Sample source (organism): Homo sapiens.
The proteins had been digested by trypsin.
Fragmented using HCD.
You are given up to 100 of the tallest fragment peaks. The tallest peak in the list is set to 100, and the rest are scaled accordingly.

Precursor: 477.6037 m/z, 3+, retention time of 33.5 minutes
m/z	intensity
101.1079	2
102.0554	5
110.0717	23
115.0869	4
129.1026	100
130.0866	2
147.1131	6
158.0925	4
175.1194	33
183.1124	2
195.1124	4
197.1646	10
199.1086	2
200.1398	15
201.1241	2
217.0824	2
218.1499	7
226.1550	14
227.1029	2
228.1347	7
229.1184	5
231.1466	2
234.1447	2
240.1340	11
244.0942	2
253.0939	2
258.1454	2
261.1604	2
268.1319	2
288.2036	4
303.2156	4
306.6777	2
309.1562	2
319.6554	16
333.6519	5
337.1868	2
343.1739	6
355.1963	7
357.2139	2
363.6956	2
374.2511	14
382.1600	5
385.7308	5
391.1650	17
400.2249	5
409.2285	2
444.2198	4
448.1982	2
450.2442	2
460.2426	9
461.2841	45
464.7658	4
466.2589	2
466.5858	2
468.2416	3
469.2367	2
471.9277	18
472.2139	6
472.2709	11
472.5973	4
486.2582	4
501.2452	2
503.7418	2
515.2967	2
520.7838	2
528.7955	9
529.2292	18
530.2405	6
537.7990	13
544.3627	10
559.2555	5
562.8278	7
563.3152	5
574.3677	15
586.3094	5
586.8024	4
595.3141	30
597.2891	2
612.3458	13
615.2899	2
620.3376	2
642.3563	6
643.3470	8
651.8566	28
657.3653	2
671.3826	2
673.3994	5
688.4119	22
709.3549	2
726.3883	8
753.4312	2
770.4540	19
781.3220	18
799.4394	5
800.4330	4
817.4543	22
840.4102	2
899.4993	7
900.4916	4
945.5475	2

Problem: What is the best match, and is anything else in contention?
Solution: KLDEKENLSAKR (99%)

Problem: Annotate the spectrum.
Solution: 101.1079 is a1 | 102.0554 is imm E | 158.0925 is y1-17 | 175.1194 is y1 | 231.1466 is y4^2 | 303.2156 is y2 | 357.2139 is b3 | 374.2511 is y3 | 400.2249 is y7-18^2 | 409.2285 is y7^2 | 461.2841 is y4 | 464.7658 is y8-17^2 | 468.2416 is b4-18 | 471.9277 is precursor-17^3 | 486.2582 is b4 | 528.7955 is y9-18^2 | 537.7990 is y9^2 | 574.3677 is y5 | 586.3094 is y10-18^2 | 586.8024 is y10-17^2 | 595.3141 is y10^2 | 620.3376 is b11-17^2 | 643.3470 is y11-17^2 | 651.8566 is y11^2 | 671.3826 is y6-17 | 688.4119 is y6 | 799.4394 is y7-18 | 800.4330 is y7-17 | 817.4543 is y7 | 840.4102 is b7-17 | 945.5475 is y8

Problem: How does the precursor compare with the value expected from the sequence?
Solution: Calc. m/z 477.6036, error +0.3 ppm.

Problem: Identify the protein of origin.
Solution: SUMO-activating enzyme subunit 2 (UBA2, Q9UBT2), residues 613 to 624.

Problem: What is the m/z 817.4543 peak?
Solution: That's y7 at m/z 817.4543, in other words the last 7 residues (ENLSAKR), charge 1+.